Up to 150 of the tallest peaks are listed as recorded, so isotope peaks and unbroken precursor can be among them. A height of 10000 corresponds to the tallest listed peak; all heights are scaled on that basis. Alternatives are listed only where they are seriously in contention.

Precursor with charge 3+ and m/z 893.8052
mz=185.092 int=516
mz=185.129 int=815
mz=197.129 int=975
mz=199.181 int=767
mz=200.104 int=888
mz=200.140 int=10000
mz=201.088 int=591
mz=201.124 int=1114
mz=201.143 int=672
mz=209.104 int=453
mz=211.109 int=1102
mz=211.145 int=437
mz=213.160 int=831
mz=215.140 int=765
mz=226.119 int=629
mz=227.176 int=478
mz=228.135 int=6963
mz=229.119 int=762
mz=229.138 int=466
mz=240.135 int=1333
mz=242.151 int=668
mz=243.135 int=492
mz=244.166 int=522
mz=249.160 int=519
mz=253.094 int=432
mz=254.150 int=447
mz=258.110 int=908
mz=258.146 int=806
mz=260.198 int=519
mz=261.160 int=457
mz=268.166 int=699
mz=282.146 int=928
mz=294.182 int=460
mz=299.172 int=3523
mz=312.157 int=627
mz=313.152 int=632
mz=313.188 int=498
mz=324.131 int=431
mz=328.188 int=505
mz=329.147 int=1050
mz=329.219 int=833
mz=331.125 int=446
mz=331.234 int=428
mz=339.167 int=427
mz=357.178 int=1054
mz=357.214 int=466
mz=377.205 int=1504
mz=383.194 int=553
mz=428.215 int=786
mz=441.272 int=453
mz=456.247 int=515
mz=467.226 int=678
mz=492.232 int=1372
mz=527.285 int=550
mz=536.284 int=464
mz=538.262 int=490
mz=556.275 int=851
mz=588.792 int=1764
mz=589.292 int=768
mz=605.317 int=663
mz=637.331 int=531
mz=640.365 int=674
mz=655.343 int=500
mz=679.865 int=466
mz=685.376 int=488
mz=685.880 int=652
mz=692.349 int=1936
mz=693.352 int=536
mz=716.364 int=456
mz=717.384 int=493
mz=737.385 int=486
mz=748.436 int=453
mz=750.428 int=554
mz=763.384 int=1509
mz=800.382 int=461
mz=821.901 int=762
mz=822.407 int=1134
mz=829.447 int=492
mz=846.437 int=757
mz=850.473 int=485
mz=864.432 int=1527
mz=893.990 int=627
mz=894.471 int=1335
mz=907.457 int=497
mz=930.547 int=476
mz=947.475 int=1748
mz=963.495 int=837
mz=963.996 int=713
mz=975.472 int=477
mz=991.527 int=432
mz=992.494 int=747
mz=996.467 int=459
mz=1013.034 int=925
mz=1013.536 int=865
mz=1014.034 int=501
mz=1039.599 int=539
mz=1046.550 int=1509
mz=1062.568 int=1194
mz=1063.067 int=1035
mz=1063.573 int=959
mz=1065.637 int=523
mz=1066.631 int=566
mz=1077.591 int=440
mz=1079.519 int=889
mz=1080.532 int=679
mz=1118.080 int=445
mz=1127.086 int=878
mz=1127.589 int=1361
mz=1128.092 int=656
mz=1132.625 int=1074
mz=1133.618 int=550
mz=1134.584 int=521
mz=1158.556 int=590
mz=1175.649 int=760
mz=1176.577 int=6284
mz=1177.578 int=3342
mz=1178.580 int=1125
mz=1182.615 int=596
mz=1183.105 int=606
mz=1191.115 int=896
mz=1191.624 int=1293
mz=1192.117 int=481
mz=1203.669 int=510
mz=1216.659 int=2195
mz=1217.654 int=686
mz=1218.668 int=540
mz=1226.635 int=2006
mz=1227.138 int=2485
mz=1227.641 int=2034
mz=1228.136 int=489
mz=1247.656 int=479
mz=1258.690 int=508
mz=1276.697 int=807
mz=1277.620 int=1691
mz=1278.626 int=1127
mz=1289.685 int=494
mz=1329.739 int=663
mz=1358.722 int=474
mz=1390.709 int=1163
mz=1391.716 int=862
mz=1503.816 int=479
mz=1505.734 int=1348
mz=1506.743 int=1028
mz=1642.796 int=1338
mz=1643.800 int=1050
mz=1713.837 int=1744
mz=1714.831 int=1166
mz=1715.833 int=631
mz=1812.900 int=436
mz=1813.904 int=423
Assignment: NLAQEVVLIAHDISPSQTASLDTEK - 0.99
PTMs: none; Molecular formula: C115H191N31O42; Calculated mass: 2678.3763 Da; Cleavages seen: 16 of 24; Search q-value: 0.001; Precursor neutral mass: 2678.394 Da; Order not fixed by the main ion series: N1-L2, I9-S14, T23-K25
Annotated peaks: int(SP) (185.09), int(LA) (185.13), int(LI-CO) (199.18), int(AQ) (200.10), a2 (200.14), int(IS) (201.12), a2 M+1 (201.14), int(AH) (209.10), b2-NH3 (211.11), int(VL) (213.16), int(LI) (227.18), b2 (228.14), int(EV) (229.12), b2 M+1 (229.14), int(HD) (253.09), int(QE) (258.11), y2-H2O (258.15), b3-NH3 (282.15), b3 (299.17), int(PSQ) (313.15), int(LAQ) (313.19), int(AHD) (324.13), int(EVV) (328.19), int(AQE) (329.15), int(QEV-H2O) (339.17), int(QEV) (357.18), y3 (377.21), int(AQEV) (428.22), int(EVVL) (441.27), int(QEVV) (456.25), y4 (492.23), b5-H2O (538.26), b5 (556.28), y11^2 (588.79), y11^2 M+1 (589.29), y5 (605.32), b6-H2O (637.33), b6 (655.34), y6 (692.35), y6 M+1 (693.35), b7-NH3 (737.39), y7 (763.38), b8-NH3 (850.47), y8 (864.43), y18^2 (963.50), y18^2 M+1 (964.00), y9-NH3 (975.47), y9 (992.49), y19^2 (1013.03), y19^2 M+1 (1013.54), y19^2 M+2 (1014.03), y20^2 (1062.57), y20^2 M+1 (1063.07), y20^2 M+2 (1063.57), y10 (1079.52), y10 M+1 (1080.53), y21-H2O^2 (1118.08), y21^2 (1127.09), y21^2 M+1 (1127.59), y21^2 M+2 (1128.09), y11-H2O (1158.56), y11 (1176.58), y11 M+1 (1177.58), y11 M+2 (1178.58), y22-NH3^2 (1182.62), y22^2 (1191.12), y22^2 M+1 (1191.62), y22^2 M+2 (1192.12), y23^2 (1226.64), y23^2 M+1 (1227.14), y23^2 M+2 (1227.64), y23^2 M+3 (1228.14), b14 (1503.82), y17 (1812.90), y17 M+1 (1813.90)

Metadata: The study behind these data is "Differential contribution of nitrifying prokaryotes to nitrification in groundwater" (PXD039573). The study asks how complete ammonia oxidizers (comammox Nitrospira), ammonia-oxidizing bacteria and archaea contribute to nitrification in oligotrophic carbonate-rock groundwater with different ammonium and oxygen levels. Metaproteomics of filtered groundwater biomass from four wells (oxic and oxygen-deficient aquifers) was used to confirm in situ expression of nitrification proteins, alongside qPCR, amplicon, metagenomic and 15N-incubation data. Experimental condition: material: groundwater filter biomass (0.2 µm); setting: karstic carbonate rock aquifer groundwater; extract: phenol-chloroform protein extract, in-gel tryptic digest. Proteins were cut into peptides with trypsin. Run on Q Exactive HF, fragmented with HCD.